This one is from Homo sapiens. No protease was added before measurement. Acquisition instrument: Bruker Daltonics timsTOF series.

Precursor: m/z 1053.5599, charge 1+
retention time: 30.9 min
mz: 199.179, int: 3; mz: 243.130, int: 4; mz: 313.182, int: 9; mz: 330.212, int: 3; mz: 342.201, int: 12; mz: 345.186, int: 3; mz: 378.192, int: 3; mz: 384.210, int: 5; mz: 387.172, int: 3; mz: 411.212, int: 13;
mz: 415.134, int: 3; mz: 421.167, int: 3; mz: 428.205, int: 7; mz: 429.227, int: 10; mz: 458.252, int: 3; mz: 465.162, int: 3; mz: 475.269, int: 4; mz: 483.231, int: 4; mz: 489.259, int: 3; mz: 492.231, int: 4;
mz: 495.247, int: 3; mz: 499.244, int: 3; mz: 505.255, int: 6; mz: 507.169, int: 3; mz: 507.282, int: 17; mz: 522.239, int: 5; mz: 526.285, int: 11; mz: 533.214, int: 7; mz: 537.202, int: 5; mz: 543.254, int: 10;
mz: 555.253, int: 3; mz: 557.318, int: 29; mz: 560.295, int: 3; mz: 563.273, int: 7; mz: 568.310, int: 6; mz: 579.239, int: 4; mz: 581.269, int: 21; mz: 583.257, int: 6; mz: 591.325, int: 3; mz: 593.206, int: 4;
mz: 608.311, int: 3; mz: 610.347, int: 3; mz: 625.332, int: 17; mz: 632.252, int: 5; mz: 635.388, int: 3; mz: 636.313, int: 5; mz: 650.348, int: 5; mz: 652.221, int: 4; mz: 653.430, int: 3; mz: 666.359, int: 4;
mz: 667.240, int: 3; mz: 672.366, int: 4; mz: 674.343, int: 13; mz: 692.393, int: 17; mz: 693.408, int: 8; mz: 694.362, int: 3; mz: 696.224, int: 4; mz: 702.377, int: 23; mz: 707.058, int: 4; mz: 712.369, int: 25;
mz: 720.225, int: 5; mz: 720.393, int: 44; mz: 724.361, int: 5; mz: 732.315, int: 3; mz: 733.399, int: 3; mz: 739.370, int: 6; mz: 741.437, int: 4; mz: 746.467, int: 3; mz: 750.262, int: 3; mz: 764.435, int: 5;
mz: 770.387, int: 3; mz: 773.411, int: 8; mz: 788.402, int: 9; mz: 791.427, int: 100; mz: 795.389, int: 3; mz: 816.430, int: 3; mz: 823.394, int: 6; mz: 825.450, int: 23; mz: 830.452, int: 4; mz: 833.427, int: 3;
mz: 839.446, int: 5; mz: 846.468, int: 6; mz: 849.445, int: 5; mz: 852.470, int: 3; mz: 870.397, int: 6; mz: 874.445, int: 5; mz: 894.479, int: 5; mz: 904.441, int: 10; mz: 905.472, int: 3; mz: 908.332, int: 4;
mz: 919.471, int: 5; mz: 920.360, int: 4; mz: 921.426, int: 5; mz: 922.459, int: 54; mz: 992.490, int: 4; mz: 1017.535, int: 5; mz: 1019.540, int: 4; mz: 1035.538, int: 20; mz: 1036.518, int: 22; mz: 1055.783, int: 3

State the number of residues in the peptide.
Residue count: 9.

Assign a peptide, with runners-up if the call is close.
EVISKYAML - 99%

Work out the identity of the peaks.
  791.427 b7
  922.459 b8
  720.393 b6
  557.318 b5
  712.369 y6
  702.377 b6-H2O
  825.450 y7
  1036.518 precursor-NH3
  1035.538 precursor-H2O
  625.332 y5
  692.393 a6
  411.212 b4-H2O
  342.201 b3
  429.227 b4
  904.441 b8-H2O
  773.411 b7-H2O
  693.408 a6 M+1
  894.479 a8
  694.362 y6-H2O
  608.311 y5-NH3

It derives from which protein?
Death domain-associated protein 6 (DAXX, Q9UER7), residues 374 to 382.

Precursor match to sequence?
The calculated m/z is 1053.5649, so the error is -4.7 ppm.

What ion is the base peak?
m/z 791.427 = b7; the first 7 residues (EVISKYA), charge 1+.

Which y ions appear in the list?
y5, y6 and y7.